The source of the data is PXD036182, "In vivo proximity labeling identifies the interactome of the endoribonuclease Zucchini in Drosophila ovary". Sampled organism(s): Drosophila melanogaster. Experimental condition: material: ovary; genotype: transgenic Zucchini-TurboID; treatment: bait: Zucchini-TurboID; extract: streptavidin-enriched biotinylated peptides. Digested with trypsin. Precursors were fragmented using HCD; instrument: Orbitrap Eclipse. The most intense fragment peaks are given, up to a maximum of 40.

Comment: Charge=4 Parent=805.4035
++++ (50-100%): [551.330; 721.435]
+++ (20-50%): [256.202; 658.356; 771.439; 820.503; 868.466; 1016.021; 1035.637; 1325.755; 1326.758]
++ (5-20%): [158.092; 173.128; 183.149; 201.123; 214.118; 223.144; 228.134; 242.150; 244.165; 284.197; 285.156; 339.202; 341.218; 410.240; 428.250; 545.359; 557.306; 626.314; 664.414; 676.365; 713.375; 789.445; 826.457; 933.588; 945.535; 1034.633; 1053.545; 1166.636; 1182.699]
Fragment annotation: 244.165: y2 +PK, 868.466: y7, 1053.545: y9 +NA, 1166.636: y10 +L, 676.365: y12++ +NA, 626.314: b6
Candidates, best first:
  TADPLQINQQEFFATYNALNAPYNHLPK: 0.60
Neutral mass: 3217.585 Da